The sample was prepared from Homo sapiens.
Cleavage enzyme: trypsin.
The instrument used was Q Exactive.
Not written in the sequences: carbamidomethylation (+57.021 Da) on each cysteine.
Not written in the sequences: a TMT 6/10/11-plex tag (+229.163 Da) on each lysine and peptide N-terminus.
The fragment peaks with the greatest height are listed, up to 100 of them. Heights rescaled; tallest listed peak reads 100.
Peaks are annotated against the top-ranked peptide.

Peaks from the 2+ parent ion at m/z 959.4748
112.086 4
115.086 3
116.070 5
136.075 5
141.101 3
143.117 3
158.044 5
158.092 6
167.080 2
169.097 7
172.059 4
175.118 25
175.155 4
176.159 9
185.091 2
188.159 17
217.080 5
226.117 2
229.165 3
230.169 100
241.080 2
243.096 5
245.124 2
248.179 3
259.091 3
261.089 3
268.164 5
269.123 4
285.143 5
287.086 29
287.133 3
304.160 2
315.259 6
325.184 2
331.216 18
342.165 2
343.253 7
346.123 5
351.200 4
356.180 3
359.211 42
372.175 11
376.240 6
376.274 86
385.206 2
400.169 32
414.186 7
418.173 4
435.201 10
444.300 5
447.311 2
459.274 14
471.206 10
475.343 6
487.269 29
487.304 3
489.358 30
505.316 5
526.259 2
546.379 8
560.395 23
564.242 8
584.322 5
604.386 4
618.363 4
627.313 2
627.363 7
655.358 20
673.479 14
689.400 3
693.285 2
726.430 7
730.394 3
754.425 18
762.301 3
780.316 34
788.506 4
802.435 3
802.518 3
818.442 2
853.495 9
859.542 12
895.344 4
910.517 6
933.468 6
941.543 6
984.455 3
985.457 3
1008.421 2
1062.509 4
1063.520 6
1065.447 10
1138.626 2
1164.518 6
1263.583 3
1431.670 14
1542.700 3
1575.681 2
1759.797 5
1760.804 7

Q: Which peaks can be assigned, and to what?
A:
* 175.118 = y1
* 304.160 = y2
* 435.201 = y3
* 564.242 = y4
* 693.285 = y5
* 780.316 = y6
* 895.344 = y7
* 1008.421 = y8
* 1065.447 = y9
* 1164.518 = y10
* 1263.583 = y11
* 1431.670 = y13
* 359.211 = b1
* 487.269 = b2
* 584.322 = b3
* 655.358 = b4
* 754.425 = b5
* 853.495 = b6
* 910.517 = b7
* 1138.626 = b9
* 158.092 = y1-NH3
* 287.133 = y2-NH3
* 418.173 = y3-NH3
* 762.301 = y6-H2O
* 1542.700 = y14-NH3
* 331.216 = a1
* 459.274 = a2
* 627.363 = a4
* 726.430 = a5
* 268.164 = int(PAV)
* 346.123 = int(SEE)
* 385.206 = int(VGLD)
* 112.086 = Imm-R-NH3
* 230.169 = whole tag

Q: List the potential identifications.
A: EQPAVVGLDSEEMER
Certainty: 0.99

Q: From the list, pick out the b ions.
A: b1, b2, b3, b4, b5, b6, b7 and b9.

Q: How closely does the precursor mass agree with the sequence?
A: The theoretical m/z is 959.4749, which gives an error of -0.1 ppm.

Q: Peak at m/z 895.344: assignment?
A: m/z: 895.344 | Ion: y7 | Description: the last 7 residues (DSEEMER), charge 1+